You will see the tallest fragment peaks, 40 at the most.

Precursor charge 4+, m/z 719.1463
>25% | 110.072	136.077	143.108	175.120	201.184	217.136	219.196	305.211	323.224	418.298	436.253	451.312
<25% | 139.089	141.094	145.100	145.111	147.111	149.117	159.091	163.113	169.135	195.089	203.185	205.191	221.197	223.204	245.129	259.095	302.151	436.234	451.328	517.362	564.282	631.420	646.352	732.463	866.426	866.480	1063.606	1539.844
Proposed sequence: [iTRAQ8plex]-LVNTC[Carbamidomethyl]LAEELLHIHAFEQK[iTRAQ8plex]
Match probability: 90%
Modified residues: an iTRAQ 8-plex tag on the N-terminus, carbamidomethylation on C5 and an iTRAQ 8-plex tag on K19
Precursor mass error: -5.9 ppm
Matched intensity: 21%
Source protein: BolA family member 2 (BOLA2, A0ABI7ZX86)
Residues: 55-73
Organism: Felis catus
Neutral mass: 2872.556 Da
Residues whose order the peaks leave open: C5-Q18
Labelled peaks: y_1 at 451.312 | b_1 at 418.298 | b_2 at 517.362 | b_3 at 631.420 | b_4 at 732.463 | immonium H at 110.072 | tag ion at 305.211

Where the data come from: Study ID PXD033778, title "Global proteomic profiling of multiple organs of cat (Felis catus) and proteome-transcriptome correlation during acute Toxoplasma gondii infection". Organism of origin: Felis catus. The sample: time: 7 days post-infection. Enzyme used for proteolysis: trypsin. Instrument: TripleTOF 5600.